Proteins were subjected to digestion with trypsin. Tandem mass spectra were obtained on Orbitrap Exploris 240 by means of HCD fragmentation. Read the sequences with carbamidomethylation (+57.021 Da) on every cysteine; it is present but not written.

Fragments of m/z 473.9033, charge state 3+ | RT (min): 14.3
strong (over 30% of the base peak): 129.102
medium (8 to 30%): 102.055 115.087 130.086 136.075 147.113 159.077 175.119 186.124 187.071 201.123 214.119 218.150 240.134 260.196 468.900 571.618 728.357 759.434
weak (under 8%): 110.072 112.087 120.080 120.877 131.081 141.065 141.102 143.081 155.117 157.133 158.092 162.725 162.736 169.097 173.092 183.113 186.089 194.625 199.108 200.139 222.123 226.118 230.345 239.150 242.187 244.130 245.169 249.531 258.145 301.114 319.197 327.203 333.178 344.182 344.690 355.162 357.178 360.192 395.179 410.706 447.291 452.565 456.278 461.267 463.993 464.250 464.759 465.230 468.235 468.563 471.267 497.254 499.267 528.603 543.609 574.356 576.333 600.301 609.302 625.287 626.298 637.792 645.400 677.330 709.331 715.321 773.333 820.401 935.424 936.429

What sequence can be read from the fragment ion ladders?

The 3+ precursor at m/z 473.9033 corresponds to a neutral mass of 1418.688 Da.

With water plus a proton (19.018) as the starting point, the y ladder from the C-terminus reads:
y1 147.113: +128.095 = K
y2 218.150: +71.037 = A
y3 319.197: +101.047 = T
y4 447.291: +128.094 = K
y5 576.333: +129.042 = E
y7 820.401: +244.068 = a mass that would fit D + E
y8 935.424: +115.023 = D
Gap from the last y ion to MH+: 484.27 = a gap, left open

b ions in order from the N-terminus, measured from a proton (1.007):
b? 600.301: +599.294 = a gap, left open
b? 715.321: +115.020 = D

Given the precursor mass, the b ion at 715.321 and the y ion at 576.333 break bonds that are 129.05 apart: E

Reading, N- to C-terminus: [484.27]DDEEKTAK (unresolved stretches are given as masses).

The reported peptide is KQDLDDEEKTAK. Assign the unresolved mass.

KQDL weighs 484.265, for the gap of 484.27.
Peptide mass: 1418.689 Da (calculated).

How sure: 99%
Assigned peaks:
m/z 147.113: y1
m/z 218.150: y2
m/z 319.197: y3
m/z 447.291: y4
m/z 576.333: y5
m/z 820.401: y7
m/z 410.706: y7^2
m/z 935.424: y8
m/z 600.301: b5
m/z 715.321: b6
m/z 129.102: y1-H2O
m/z 130.086: y1-NH3
m/z 200.139: y2-H2O
m/z 201.123: y2-NH3
m/z 344.182: y6-H2O^2
m/z 637.792: y11-NH3^2
m/z 239.150: b2-H2O
m/z 240.134: b2-NH3
m/z 120.080: b2-H2O^2
m/z 355.162: b3-NH3
m/z 357.178: QDL internal
m/z 102.055: immonium E
m/z 936.429: y8 M+1